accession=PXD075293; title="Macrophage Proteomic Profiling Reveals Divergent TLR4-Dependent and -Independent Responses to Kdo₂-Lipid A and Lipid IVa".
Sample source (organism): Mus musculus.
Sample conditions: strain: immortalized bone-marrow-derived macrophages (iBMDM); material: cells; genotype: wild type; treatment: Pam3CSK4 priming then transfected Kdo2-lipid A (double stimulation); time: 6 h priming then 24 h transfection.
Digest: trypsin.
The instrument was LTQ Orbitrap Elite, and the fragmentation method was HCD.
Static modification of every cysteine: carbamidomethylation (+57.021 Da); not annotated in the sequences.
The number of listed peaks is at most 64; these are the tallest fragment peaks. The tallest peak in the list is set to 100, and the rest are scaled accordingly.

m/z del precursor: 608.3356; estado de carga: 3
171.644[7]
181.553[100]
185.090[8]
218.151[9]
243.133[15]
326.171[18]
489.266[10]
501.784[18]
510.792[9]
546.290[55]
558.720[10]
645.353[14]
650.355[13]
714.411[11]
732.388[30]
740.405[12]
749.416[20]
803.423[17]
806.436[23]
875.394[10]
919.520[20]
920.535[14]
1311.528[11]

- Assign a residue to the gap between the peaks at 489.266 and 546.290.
  The match is glycine (G): gap 57.024, residue mass 57.021.

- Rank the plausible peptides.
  {"DPLPQVVGLTASVGVGDAK": "confident"}

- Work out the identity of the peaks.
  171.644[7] [unknown]
181.553[100] [unknown]
185.090[8] [a2]
218.151[9] [y2]
243.133[15] [unknown]
326.171[18] [b3]
489.266[10] [y5]
501.784[18] [unknown]
510.792[9] [unknown]
546.290[55] [y6]
558.720[10] [unknown]
645.353[14] [y7]
650.355[13] [b6]
714.411[11] [unknown]
732.388[30] [y8]
740.405[12] [y16-H2O(2+)]
749.416[20] [b7]
803.423[17] [y9]
806.436[23] [b8]
875.394[10] [unknown]
919.520[20] [b9]
920.535[14] [unknown]
1311.528[11] [unknown]

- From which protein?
  Antiviral innate immune response receptor RIG-I (Rigi, Q6Q899), residues 401 to 419.

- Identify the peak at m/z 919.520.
  Assignment for m/z 919.520: b9, i.e. the first 9 residues (DPLPQVVGL), charge 1+.